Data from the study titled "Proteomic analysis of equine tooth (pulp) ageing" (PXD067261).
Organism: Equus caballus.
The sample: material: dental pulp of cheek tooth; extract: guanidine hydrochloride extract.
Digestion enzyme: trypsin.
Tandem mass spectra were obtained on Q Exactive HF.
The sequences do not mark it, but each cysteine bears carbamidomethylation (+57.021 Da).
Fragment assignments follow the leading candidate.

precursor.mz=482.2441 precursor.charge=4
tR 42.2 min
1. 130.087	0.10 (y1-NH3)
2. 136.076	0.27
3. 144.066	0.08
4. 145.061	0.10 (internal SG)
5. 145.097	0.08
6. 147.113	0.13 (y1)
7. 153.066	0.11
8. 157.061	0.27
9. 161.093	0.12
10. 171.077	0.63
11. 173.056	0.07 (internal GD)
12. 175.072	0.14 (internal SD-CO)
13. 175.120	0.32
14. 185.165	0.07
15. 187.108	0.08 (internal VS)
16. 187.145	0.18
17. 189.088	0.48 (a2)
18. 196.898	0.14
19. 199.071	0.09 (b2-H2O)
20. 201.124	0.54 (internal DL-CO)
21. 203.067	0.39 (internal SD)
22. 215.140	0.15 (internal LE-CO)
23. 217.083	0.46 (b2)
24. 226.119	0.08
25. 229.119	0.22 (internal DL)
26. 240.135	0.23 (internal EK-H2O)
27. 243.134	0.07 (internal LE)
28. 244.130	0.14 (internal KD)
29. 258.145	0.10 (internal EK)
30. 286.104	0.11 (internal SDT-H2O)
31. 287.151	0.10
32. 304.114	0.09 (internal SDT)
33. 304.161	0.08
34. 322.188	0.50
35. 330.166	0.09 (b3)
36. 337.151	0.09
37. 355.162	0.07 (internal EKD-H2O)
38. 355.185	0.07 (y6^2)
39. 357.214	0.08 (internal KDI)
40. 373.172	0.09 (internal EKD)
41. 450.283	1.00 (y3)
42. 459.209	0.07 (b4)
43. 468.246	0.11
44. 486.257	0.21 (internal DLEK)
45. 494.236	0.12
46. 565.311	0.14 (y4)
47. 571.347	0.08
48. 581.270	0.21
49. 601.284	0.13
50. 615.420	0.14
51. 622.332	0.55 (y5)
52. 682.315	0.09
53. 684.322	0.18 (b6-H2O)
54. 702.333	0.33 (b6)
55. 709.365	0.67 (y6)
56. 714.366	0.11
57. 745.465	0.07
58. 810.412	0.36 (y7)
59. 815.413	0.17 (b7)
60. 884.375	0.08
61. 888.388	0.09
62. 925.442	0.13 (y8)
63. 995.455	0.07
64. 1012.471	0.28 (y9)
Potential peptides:
1. TDLEKDIVSDTSGDFRK - high
Molecular formula: C81H132N22O32
Calculated mass: 1924.9378 Da
Precursor error: +4.9 ppm
Explained intensity: 65%
Measured neutral mass: 1924.947 Da